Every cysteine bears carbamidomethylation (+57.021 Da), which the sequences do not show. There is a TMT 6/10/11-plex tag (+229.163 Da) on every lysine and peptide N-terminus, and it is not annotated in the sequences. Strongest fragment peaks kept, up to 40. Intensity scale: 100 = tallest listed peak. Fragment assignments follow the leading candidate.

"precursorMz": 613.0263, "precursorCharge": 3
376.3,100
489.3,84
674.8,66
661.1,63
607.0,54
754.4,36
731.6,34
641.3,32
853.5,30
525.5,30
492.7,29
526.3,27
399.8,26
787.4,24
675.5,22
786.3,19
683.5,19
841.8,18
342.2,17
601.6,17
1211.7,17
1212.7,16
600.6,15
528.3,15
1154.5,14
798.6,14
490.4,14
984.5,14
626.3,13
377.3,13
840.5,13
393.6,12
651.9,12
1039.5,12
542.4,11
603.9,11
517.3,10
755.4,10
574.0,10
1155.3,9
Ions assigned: 376.3 y1+ +K, 489.3 y2+ +I, 626.3 y3+ +H, 683.5 y4+ +G, 342.2 y4++, 798.6 y5+ +D, 984.5 y7+ +GE, 492.7 y7++, 542.4 y8++ +V, 528.3 b3+ +PSN, 641.3 b4+ +L, 754.4 b5+ +L, 853.5 b6+ +V, 1039.5 b8+ +GE, 1154.5 b9+ +D, 1211.7 b10+ +G, 674.8 b11++ +H, 731.6 b12++ +I, 399.8 y5++ or y9+++, 607.0 parent-H2O+++, 377.3 y1+ 13C, 490.4 y2+ 13C, 755.4 b5+ 13C, 1155.3 b9+ 13C, 1212.7 b10+ 13C
Possible peptides: {"PSNLLVGEDGHIK": "99%"}
Mods: only the fixed ones | Elemental formula: C76[13C]8H139N19[15N]2O24 | Calculated mass: 1836.0511 Da | Matched intensity: 70% | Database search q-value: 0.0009 | Taxon: Homo sapiens | Stretches of unproven order: P1-N3, G7-E8

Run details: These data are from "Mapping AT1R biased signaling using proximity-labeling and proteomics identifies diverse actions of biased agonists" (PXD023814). Organism(s): Homo sapiens. Recorded for this sample: material: cells (streptavidin-enriched proximity-labeled proteins); genotype: doxycycline-inducible AT1R-APEX overexpression; extract: biotin-streptavidin enrichment; method: TMT multiplexed labeling, Orbitrap. Peptides were produced with trypsin as the protease. Fragmentation method: CID. MS2 resolution: low (0.5 m/z tolerance).